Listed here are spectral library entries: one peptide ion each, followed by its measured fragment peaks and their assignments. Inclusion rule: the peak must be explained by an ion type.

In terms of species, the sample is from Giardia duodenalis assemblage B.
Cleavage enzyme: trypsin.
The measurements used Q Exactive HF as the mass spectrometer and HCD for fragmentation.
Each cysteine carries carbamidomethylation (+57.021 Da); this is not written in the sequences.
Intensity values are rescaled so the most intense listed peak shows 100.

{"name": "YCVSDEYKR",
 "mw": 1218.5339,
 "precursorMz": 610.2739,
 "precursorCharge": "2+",
 "MZ": [133.044, 136.076, 175.119, 232.111, 260.107, 296.107, 303.213, 324.101, 399.196, 423.170, 448.729, 466.277, 519.736, 520.235, 528.743, 595.320, 710.343, 779.365, 797.378, 878.439, 879.425, 896.447, 1056.480],
 "h": [4, 90, 27, 18, 5, 17, 4, 69, 4, 5, 5, 9, 4, 5, 27, 21, 12, 3, 89, 3, 3, 100, 14],
 "annotation": ["immonium C(cam)", "immonium Y", "y1", "CV-CO internal", "CV internal", "a2", "y2", "b2", "y6 2+", "b3", "y7 2+", "y3", "y8-H2O 2+", "y8-NH3 2+", "y8 2+", "y4", "y5", "y6-H2O", "y6", "y7-H2O", "y7-NH3", "y7", "y8"]}
Probability correct: 99%